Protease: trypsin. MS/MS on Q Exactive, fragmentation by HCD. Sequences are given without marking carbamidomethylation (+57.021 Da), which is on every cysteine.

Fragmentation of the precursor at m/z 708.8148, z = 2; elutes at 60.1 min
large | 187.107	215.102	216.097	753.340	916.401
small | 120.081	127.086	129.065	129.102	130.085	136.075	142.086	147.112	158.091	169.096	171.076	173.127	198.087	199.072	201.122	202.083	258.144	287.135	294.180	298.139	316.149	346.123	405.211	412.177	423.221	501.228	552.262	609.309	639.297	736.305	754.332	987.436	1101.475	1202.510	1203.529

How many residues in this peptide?
A total of 12 residues.

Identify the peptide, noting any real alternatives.
DVTNAYNSEEFK
Probability: 99%

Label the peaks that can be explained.
F immonium (120.081), y1-H2O (129.102), y1-NH3 (130.085), Y immonium (136.075), y1 (147.112), internal VT-CO (173.127), a2 (187.107), internal TN-H2O (198.087), internal VT (201.122), internal NS (202.083), b2 (215.102), internal TN (216.097), internal TNA (287.135), y2 (294.180), b3-H2O (298.139), b3 (316.149), internal SEE (346.123), y3-H2O (405.211), b4-H2O (412.177), y3 (423.221), b5 (501.228), y4 (552.262), y5 (639.297), y6-NH3 (736.305), y6 (753.340), y7 (916.401), y8 (987.436), y9 (1101.475)

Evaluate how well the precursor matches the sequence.
Calculated m/z 708.8175 implies an error of -3.8 ppm.